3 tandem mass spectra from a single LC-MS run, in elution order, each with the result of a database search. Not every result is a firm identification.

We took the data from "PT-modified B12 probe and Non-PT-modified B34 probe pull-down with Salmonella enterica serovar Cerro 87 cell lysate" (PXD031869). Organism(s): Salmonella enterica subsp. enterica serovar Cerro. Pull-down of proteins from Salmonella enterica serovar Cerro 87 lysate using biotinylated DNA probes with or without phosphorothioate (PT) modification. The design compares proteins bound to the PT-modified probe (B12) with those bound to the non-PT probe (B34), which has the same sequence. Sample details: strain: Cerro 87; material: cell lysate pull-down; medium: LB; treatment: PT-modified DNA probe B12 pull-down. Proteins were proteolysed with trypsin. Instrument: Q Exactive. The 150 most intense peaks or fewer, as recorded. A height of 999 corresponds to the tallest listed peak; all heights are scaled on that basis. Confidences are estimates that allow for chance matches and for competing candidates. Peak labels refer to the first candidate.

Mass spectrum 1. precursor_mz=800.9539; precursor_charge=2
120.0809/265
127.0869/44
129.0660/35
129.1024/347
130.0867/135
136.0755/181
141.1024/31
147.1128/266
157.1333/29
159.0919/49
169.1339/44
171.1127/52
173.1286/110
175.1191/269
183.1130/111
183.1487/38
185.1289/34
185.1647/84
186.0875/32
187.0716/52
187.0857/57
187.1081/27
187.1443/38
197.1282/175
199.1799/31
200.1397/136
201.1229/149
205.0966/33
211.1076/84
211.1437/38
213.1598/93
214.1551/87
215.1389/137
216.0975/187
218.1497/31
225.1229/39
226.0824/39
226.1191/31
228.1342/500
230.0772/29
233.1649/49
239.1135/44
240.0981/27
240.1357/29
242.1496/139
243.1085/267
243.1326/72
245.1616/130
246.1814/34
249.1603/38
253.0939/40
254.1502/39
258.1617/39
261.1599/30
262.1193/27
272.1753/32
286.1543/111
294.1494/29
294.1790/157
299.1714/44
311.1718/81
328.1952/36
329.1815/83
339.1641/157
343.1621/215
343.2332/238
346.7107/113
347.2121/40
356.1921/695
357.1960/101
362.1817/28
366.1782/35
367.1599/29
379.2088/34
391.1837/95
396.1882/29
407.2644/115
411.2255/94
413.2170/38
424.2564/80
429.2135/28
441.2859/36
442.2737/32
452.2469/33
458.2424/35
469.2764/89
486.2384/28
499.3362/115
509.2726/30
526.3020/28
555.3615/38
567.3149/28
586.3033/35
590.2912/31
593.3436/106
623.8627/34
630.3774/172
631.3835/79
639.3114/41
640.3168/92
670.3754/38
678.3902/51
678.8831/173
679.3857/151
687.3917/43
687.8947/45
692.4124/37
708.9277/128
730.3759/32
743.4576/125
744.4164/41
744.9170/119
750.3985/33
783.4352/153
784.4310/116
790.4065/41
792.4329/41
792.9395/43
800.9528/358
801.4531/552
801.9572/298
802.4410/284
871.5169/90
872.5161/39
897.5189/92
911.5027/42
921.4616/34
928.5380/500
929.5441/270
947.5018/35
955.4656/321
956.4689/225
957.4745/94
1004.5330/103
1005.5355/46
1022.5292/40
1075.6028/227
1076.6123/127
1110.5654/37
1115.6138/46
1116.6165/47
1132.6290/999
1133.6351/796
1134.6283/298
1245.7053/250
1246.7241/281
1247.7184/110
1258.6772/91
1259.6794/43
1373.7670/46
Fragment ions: no assignments
Rank 1: not identified

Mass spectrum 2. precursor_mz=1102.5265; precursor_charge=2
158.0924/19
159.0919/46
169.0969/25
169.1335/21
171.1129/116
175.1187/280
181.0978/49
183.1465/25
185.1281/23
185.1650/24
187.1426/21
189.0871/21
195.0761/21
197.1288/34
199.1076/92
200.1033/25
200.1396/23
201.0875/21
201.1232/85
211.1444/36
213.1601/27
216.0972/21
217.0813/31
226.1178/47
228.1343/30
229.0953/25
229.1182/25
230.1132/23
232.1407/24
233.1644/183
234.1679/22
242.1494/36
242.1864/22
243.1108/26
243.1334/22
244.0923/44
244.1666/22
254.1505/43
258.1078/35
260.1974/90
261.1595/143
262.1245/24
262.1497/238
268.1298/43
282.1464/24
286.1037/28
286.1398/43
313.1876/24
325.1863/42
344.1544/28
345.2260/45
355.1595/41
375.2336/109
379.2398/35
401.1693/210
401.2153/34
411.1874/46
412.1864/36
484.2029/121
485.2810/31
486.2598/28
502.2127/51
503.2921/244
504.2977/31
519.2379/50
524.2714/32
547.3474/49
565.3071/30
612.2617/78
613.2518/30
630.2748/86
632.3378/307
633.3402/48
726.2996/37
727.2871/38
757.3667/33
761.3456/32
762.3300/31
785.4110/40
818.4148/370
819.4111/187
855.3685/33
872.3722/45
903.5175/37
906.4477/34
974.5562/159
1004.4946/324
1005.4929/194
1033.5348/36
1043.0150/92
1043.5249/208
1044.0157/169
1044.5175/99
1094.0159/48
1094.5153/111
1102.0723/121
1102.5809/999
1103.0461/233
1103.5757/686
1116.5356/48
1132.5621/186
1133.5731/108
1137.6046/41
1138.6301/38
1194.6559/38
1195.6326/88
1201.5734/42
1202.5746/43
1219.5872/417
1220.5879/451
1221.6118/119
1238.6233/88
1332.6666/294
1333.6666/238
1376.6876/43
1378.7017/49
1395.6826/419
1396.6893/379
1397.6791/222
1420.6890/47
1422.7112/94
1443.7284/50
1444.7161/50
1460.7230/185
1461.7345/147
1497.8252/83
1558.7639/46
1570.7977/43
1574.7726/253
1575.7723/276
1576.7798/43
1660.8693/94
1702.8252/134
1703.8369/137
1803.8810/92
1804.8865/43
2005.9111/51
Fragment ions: no assignments
Rank 1: unidentified

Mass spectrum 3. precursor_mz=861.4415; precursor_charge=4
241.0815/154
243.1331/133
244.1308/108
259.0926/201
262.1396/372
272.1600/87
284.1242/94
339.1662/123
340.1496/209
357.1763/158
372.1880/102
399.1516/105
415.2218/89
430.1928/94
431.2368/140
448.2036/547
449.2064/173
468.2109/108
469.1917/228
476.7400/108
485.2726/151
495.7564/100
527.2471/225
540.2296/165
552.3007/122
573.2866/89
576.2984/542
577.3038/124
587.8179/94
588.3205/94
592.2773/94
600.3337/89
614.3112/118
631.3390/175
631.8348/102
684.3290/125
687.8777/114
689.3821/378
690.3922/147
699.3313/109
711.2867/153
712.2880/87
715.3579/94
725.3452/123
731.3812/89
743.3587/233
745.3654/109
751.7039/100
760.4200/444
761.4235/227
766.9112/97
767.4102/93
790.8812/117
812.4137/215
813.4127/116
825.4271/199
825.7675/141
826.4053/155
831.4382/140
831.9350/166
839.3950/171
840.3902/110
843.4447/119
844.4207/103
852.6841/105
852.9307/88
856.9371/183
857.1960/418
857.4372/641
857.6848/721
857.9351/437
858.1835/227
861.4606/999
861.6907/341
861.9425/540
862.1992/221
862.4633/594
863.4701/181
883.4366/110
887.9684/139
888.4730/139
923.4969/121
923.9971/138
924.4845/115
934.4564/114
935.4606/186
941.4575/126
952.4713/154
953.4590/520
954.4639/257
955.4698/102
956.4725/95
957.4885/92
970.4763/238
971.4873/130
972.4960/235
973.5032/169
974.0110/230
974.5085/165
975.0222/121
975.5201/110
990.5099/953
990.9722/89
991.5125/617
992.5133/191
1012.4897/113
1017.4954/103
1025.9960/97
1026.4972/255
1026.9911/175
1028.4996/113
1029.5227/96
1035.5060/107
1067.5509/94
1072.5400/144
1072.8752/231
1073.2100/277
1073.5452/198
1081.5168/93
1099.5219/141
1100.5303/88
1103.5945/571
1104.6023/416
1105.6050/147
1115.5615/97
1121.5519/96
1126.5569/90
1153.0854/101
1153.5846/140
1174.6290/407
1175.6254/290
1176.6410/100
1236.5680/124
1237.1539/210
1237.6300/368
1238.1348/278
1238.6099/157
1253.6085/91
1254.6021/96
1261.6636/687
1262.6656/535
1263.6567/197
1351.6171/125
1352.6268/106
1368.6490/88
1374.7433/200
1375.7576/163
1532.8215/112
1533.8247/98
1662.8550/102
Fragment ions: no assignments
Rank 1: unknown